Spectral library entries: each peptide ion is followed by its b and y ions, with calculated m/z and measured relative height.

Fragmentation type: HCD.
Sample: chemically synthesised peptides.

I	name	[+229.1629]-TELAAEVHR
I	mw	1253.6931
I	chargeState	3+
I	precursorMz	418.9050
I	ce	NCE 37
m/e, intensity %, Annotation
460.260, 100, b2
573.345, 52, b3
175.119, 34, y1
411.246, 28, y3
644.382, 28, b4
611.326, 27, y5
540.289, 23, y4
312.178, 19, y2
331.218, 15, b1
682.363, 10, y6
715.419, 8, b5
156.593, 5, y2 2+
206.127, 4, y3 2+
306.167, 3, y5 2+
844.461, 3, b6

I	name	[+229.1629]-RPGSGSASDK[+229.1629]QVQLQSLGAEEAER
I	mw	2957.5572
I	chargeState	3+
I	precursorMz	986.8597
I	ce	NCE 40
m/e, intensity %, Annotation
1044.527, 100, b9
175.119, 79, y1
386.271, 62, b1
765.425, 50, b11 2+
375.199, 42, y3
1202.601, 40, y11
878.989, 39, b13 2+
961.458, 37, y9
958.026, 36, y15 2+
761.342, 35, y7
504.241, 31, y4
1089.517, 30, y10
1330.660, 29, y12
814.960, 27, b12 2+
935.531, 23, b14 2+
1287.154, 22, y23 2+
999.560, 20, b15 2+
701.396, 19, b10 2+
1392.730, 17, b23 2+
522.767, 16, b9 2+
874.427, 16, y8
1429.728, 15, y13
1043.076, 10, b16 2+
1128.129, 10, b18 2+
1228.169, 10, b20 2+
1163.648, 9, b19 2+
704.321, 8, y6
633.284, 7, y5
1557.787, 7, y14
304.162, 6, y2

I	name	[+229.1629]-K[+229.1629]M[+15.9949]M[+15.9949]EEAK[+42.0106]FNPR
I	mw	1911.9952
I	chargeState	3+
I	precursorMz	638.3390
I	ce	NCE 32
m/e, intensity %, Annotation
272.172, 100, y2
774.426, 82, y6
294.218, 68, b1 2+
690.867, 67, b7 2+
175.119, 65, y1
903.468, 56, y7
821.423, 52, b9 2+
533.283, 46, y4
570.296, 46, b5 2+
703.389, 37, y5
1032.511, 35, y8
764.401, 32, b8 2+
505.774, 30, b4 2+
386.215, 28, y3
367.735, 23, b2 2+
587.428, 20, b1
352.198, 9, y5 2+

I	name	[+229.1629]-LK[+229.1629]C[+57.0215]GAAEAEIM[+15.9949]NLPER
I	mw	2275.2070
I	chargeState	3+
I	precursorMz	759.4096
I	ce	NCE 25
m/e, intensity %, Annotation
594.844, 100, b7 2+
694.884, 100, b9 2+
751.426, 80, b10 2+
938.507, 80, b13 2+
401.214, 60, y3
494.804, 60, b5 2+
630.363, 60, b8 2+
175.119, 40, y1
530.323, 40, b6 2+
775.377, 40, y6
881.965, 40, b12 2+
628.341, 20, y5
824.944, 20, b11 2+
888.461, 20, y7
1088.541, 20, y9
1288.620, 20, y11

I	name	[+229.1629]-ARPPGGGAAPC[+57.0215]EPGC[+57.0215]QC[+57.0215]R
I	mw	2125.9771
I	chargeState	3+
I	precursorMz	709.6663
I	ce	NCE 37
m/e, intensity %, Annotation
777.313, 100, y6
1163.439, 52, y9
675.843, 47, b12 2+
482.780, 41, b9 2+
964.553, 28, b9
447.261, 22, b8 2+
611.322, 21, b11 2+
1066.386, 21, y8
906.356, 18, y7
175.119, 16, y1
582.223, 15, y9 2+
389.160, 14, y6 2+
680.260, 12, y5
893.515, 11, b8
531.306, 7, b10 2+
411.743, 6, b7 2+
457.308, 6, b2
752.880, 6, b14 2+
1234.476, 6, y10
463.208, 5, y3
835.845, 5, y16 2+
1350.679, 5, b12
623.239, 4, y4
976.940, 4, b17 2+
335.150, 3, y2
724.369, 3, b13 2+
822.478, 3, b7
832.895, 3, b15 2+
229.158, 2, b2 2+
301.207, 2, b1
896.925, 2, b16 2+
1221.636, 2, b11
617.742, 1, y10 2+
913.896, 1, y17 2+
1305.513, 1, y11
1419.556, 1, y13
1670.683, 1, y16

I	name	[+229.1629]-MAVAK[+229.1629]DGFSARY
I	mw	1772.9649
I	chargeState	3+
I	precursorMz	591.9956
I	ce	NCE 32
m/e, intensity %, Annotation
537.823, 100, b6 2+
700.341, 71, y6
683.384, 29, b9 2+
707.388, 29, y11 2+
718.902, 29, b10 2+
566.333, 14, b7 2+
639.868, 14, b8 2+

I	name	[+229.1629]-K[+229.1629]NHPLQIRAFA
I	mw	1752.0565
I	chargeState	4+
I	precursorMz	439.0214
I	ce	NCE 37
m/e, intensity %, Annotation
419.769, 100, b3 2+
351.239, 54, b2 2+
705.404, 43, y6
818.488, 22, y7
577.346, 14, y5
294.218, 9, b1 2+
701.471, 9, b2
280.181, 5, b3 3+
464.262, 5, y4
524.837, 5, b5 2+
915.541, 5, y8
587.428, 4, b1
392.913, 3, b6 3+
468.295, 3, b4 2+
506.321, 3, b9 3+
588.866, 3, b6 2+
237.123, 2, y2
350.227, 2, b5 3+
458.274, 2, y8 2+
482.642, 2, b8 3+
430.608, 1, b7 3+

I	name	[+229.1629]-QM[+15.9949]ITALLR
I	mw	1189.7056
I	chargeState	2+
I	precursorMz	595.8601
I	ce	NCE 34
m/e, intensity %, Annotation
175.119, 100, y1
358.229, 37, b1
790.433, 14, b5
472.324, 13, y4
903.517, 11, b6
573.372, 10, y5
686.456, 8, y6
505.264, 6, b2
288.203, 5, y2
618.348, 5, b3
1016.601, 5, b7
719.396, 4, b4
833.491, 4, y7
401.287, 3, y3

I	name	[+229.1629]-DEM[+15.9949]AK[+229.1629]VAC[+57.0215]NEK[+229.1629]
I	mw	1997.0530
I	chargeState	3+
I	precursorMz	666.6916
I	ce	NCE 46
m/e, intensity %, Annotation
345.197, 100, b1
376.276, 60, y1
850.429, 60, y5
474.240, 56, b2
779.392, 36, y4
619.361, 32, y3
949.497, 27, y6
505.318, 25, y2
689.400, 18, y8 2+
827.439, 13, y10 2+
475.252, 9, y6 2+
653.881, 9, y7 2+
1622.792, 9, b10
621.275, 6, b3
1148.639, 5, b6
1219.676, 5, b7
692.312, 4, b4
525.289, 3, b5 2+
574.823, 2, b6 2+
610.341, 1, b7 2+